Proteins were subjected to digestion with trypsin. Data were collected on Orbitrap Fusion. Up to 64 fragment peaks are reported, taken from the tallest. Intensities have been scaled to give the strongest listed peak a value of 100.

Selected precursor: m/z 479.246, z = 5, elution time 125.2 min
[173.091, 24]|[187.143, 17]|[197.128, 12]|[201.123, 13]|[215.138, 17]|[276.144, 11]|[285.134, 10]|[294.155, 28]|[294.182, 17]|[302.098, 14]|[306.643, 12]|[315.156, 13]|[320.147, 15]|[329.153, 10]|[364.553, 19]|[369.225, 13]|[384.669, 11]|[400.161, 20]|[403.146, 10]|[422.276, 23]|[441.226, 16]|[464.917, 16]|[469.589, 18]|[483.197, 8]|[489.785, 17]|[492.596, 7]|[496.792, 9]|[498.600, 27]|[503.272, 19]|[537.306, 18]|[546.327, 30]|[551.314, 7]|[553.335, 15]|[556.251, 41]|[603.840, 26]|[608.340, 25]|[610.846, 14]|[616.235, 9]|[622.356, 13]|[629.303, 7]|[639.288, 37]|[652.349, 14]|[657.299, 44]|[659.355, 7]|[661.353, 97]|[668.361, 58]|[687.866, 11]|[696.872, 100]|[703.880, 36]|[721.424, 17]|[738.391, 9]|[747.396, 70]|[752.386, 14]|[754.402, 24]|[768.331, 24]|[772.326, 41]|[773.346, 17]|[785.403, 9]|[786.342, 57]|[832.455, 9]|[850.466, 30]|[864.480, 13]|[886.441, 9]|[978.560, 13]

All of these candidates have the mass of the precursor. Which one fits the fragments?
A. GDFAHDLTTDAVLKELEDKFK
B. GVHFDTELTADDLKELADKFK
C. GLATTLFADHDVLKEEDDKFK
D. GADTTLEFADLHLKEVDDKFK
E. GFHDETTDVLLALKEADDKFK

B, which is GVHFDTELTADDLKELADKFK. How many b and y ions match? 3 for A, 22 for B, 3 for C, 4 for D and 3 for E.

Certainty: confident
Fragment matches: 173.091 [int. TA]; 187.143 [int. LT-CO]; 197.128 [int. LT-H2O]; 215.138 [int. LT]; 276.144 [b3-H2O]; 285.134 [int. HF]; 294.155 [b3]; 294.182 [y2]; 302.098 [int. ADD]; 320.147 [b6-H2O++]; 329.153 [b6++]; 364.553 [y9+++]; 384.669 [b7-H2O++]; 400.161 [int. HFD]; 403.146 [int. TADD]; 422.276 [y3]; 441.226 [b4]; 464.917 [y12+++]; 489.785 [y8++]; 498.600 [y13+++]; 537.306 [y4]; 546.327 [y9++]; 556.251 [b5]; 603.840 [y10++]; 608.340 [y5]; 629.303 [a6]; 639.288 [b6-H2O]; 652.349 [y11-H2O++]; 657.299 [b6]; 661.353 [y11++]; 687.866 [y12-H2O++]; 696.872 [y12++]; 721.424 [y6]; 738.391 [y13-H2O++]; 747.396 [y13++]; 768.331 [b7-H2O]; 786.342 [b7]; 832.455 [y7-H2O]; 850.466 [y7]; 978.560 [y8]